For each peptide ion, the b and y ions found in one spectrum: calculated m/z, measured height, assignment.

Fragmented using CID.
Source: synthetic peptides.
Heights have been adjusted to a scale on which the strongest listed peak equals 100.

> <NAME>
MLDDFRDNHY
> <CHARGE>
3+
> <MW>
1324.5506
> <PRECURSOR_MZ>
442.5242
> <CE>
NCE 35
ProductMz,int,Ion
182.081,2,y1
217.095,16,y3^2+
245.132,8,b2
360.159,1,b3
426.193,100,y6^2+
433.183,10,y3
475.186,17,b4
483.707,4,y7^2+
541.220,50,y8^2+
572.746,3,b9^2+
597.762,50,y9^2+
//

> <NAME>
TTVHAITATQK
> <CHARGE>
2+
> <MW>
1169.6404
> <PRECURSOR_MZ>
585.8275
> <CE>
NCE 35
ProductMz,int,Ion
203.103,3,b2
275.171,3,y2
366.716,2,y7^2+
376.219,10,y3
435.246,100,y8^2+
439.230,24,b4
447.256,10,y4
448.745,4,b9^2+
484.780,59,y9^2+
510.267,25,b5
512.775,3,b10^2+
535.304,10,y10^2+
548.304,33,y5
623.351,16,b6
661.388,52,y6
724.399,8,b7
732.425,83,y7
795.436,8,b8
869.484,43,y8
896.484,5,b9
968.552,9,y9
1024.542,6,b10
//

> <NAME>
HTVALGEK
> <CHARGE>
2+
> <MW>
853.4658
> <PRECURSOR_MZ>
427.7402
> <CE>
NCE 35
ProductMz,int,Ion
147.113,12,y1
239.114,45,b2
259.153,2,y5^2+
276.155,8,y2
308.687,2,y6^2+
333.177,13,y3
338.182,3,b3
409.219,16,b4
446.261,9,y4
517.298,20,y5
522.303,12,b5
579.325,13,b6
616.366,100,y6
708.367,27,b7
717.414,87,y7
//

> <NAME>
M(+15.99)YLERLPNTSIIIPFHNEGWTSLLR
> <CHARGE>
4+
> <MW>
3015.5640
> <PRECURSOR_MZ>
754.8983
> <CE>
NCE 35
ProductMz,int,Ion
288.203,2,y2
295.187,2,y5^2+
311.106,6,b2
355.171,2,b5^2+
401.287,2,y3
411.713,2,b6^2+
416.737,1,y7^2+
424.190,9,b3
453.898,2,y11^3+
460.239,3,b7^2+
481.259,3,y8^2+
486.249,4,y12^3+
488.319,3,y4
517.260,4,b8^2+
538.280,3,y9^2+
553.233,7,b4
561.639,2,y14^3+
567.784,13,b9^2+
589.367,10,y5
599.333,5,y15^3+
606.810,10,y10^2+
611.300,16,b10^2+
628.344,5,y16^3+
648.013,4,b16^3+
662.027,5,y17^3+
667.842,30,b11^2+
680.344,7,y11^2+
686.028,9,b17^3+
700.041,6,y18^3+
709.334,8,b5
724.384,19,b12^2+
728.870,100,y12^2+
732.392,23,y19^3+
748.049,2,b19^3+
775.446,5,y6
780.926,7,b13^2+
785.412,42,y13^2+
810.075,4,b20^3+
822.418,31,b6
829.453,4,b14^2+
832.468,11,y7
841.954,100,y14^2+
865.134,28,y22^3+
872.769,4,b22^3+
898.496,42,y15^2+
902.987,52,b15^2+
910.463,3,b23^3+
919.471,4,b7
942.012,32,y16^2+
948.158,5,b24^3+
957.183,15,y24^3+
961.510,11,y8
971.516,4,b16^2+
992.536,11,y17^2+
1028.538,3,b17^2+
1033.514,7,b8
1049.558,3,y18^2+
1075.553,4,y9
1098.084,4,y19^2+
1121.570,2,b19^2+
1134.561,2,b9
1214.609,1,b20^2+
1221.593,2,b10
1232.677,1,y21^2+
1334.677,3,b11
1456.733,2,y12
//

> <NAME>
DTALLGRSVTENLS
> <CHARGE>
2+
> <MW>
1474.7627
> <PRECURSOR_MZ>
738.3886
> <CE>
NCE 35
ProductMz,int,Ion
333.177,2,y3
401.203,2,b4
462.219,1,y4
514.287,5,b5
563.267,9,y5
572.304,1,b11^2+
629.325,29,b12^2+
662.336,1,y6
685.867,100,b13^2+
727.410,3,b7
814.442,2,b8
913.510,18,b9
962.490,6,y9
1014.558,7,b10
1075.574,2,y10
1143.600,13,b11
1257.643,4,b12
//

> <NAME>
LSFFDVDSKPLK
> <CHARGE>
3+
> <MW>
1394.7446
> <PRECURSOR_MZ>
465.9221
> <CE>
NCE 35
ProductMz,int,Ion
201.123,7,b2
286.692,4,y5^2+
393.740,5,y7^2+
451.253,3,y8^2+
524.787,9,y9^2+
598.322,100,y10^2+
610.287,2,b5
641.838,24,y11^2+
//

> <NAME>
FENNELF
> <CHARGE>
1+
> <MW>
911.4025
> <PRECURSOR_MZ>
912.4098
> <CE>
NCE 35
ProductMz,int,Ion
277.118,5,b2
391.161,5,b3
408.213,1,y3
505.204,6,b4
634.247,54,b5
636.299,6,y5
747.331,100,b6
765.341,5,y6
//

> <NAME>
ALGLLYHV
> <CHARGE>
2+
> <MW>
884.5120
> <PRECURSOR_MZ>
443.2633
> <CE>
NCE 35
ProductMz,int,Ion
185.128,27,b2
242.150,9,b3
255.145,4,y2
351.203,1,y6^2+
355.234,23,b4
384.724,10,b7^2+
407.745,5,y7^2+
418.208,29,y3
468.318,19,b5
531.293,42,y4
631.381,2,b6
644.377,6,y5
701.398,100,y6
768.440,8,b7
//

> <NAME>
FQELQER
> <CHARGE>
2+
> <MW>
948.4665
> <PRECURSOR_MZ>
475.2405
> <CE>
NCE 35
ProductMz,int,Ion
175.119,2,y1
276.134,39,b2
304.162,7,y2
401.706,6,y6^2+
405.177,11,b3
432.220,14,y3
518.261,4,b4
545.304,21,y4
646.320,2,b5
674.347,100,y5
775.362,2,b6
802.405,3,y6
//

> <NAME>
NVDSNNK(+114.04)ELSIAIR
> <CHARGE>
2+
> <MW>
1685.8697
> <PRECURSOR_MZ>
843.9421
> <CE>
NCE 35
ProductMz,int,Ion
288.203,13,y2
359.240,54,y3
416.178,4,b4
443.704,7,b7^2+
472.324,23,y4
508.226,1,b8^2+
522.314,2,y8^2+
530.221,7,b5
559.356,60,y5
564.768,15,b9^2+
579.336,5,y9^2+
608.284,4,b10^2+
636.357,10,y10^2+
644.263,14,b6
664.826,8,b11^2+
672.440,68,y6
679.873,34,y11^2+
700.344,15,b12^2+
737.386,59,y12^2+
786.921,77,y13^2+
801.483,100,y7
886.401,14,b7
1015.444,16,b8
1043.621,18,y8
1128.528,25,b9
1157.664,20,y9
1215.560,5,b10
1271.707,12,y10
1328.644,25,b11
1358.739,15,y11
1399.681,6,b12
1473.766,12,y12
1512.765,11,b13
//

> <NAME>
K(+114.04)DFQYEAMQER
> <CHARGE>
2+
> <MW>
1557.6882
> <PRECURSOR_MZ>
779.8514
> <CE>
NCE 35
ProductMz,int,Ion
304.162,10,y2
358.172,27,b2
432.220,34,y3
505.241,19,b3
563.261,46,y4
564.245,7,b8^2+
628.274,1,b9^2+
633.299,29,b4
634.298,73,y5
658.782,1,y10^2+
763.340,86,y6
796.362,18,b5
925.405,28,b6
926.404,100,y7
996.442,20,b7
1054.462,41,y8
1127.483,21,b8
1201.531,78,y9
1255.541,12,b9
1316.558,9,y10
1384.584,9,b10
//

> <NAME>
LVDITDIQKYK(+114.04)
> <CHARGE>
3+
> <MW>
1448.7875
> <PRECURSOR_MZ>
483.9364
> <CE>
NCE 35
ProductMz,int,Ion
213.160,9,b2
328.187,1,b3
340.690,2,y4^2+
397.232,8,y5^2+
441.271,2,b4
454.745,1,y6^2+
505.269,4,y7^2+
552.314,7,y3
561.811,4,y8^2+
595.327,2,b10^2+
619.325,100,y9^2+
657.345,8,b6
668.859,11,y10^2+
680.373,7,y4
770.429,1,b7
//

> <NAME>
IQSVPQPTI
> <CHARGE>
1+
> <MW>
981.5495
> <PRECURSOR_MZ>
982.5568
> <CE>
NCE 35
ProductMz,int,Ion
330.202,21,y3
428.250,1,b4
555.314,100,y5
653.362,7,b6
654.382,3,y6
741.414,4,y7
851.462,3,b8
//